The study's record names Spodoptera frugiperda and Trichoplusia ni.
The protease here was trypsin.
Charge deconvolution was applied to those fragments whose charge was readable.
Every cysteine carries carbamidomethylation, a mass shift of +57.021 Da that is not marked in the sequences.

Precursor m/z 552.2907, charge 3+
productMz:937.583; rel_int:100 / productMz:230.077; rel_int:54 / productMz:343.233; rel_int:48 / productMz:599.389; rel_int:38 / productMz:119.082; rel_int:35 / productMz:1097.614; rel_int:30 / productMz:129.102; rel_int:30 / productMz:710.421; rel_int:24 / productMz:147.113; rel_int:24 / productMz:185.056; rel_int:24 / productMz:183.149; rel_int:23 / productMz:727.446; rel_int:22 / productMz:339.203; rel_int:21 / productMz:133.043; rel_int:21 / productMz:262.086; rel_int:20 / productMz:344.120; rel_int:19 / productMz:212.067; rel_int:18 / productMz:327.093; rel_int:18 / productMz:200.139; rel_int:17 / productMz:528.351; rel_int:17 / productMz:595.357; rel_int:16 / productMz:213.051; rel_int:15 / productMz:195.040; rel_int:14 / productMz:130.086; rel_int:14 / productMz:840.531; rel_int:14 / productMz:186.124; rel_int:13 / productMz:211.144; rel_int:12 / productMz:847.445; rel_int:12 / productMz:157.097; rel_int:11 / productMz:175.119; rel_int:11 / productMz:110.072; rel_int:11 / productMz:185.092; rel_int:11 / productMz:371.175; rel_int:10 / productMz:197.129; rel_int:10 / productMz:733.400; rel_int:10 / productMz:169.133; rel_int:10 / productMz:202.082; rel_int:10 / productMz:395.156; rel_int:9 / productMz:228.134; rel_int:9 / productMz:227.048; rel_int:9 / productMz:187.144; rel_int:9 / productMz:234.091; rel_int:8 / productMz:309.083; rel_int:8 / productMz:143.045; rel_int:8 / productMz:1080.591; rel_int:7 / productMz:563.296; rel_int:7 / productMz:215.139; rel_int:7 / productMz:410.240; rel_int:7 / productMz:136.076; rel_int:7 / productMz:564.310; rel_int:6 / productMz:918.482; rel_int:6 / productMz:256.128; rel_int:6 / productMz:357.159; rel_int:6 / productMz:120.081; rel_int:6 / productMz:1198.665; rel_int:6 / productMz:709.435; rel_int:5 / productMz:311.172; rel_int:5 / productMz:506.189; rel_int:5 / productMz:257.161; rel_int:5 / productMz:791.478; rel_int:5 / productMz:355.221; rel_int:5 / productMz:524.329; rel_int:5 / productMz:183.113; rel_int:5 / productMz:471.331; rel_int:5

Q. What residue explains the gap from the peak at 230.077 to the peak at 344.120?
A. That is a gap of 114.043, so it matches asparagine (N) (residue mass 114.043).

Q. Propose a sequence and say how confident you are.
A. DNNLTCPLQAGKPVK, 0.99

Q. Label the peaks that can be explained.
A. 147.113 y1, 343.233 y3, 471.331 y4, 528.351 y5, 599.389 y6, 727.446 y7, 840.531 y8, 937.583 y9, 1097.614 y10, 1198.665 y11, 230.077 b2, 344.120 b3, 129.102 y1-H2O, 130.086 y1-NH3, 710.421 y7-NH3, 1080.591 y10-NH3, 212.067 b2-H2O, 213.051 b2-NH3, 327.093 b3-NH3, 202.082 a2, 169.133 int. PV-CO, 183.149 int. PL-CO, 186.124 int. GK, 187.144 int. LT-CO, 197.129 int. PV, 200.139 int. NL-CO, 211.144 int. PL, 215.139 int. LT, 228.134 int. NL, 234.091 int. TC-CO, 257.161 int. AGK, 262.086 int. TC, 339.203 int. PLQ, 371.175 int. CPL, 410.240 int. PLQA, 595.357 int. PLQAGK, 133.043 imm C(cam)

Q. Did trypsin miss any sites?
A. None.

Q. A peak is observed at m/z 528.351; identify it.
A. m/z 528.351, ion y5, the last 5 residues (GKPVK), charge 1+.

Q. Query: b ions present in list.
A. b2 and b3.

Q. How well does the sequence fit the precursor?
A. The theoretical value, m/z 552.2909, yields a relative error of -0.3 ppm.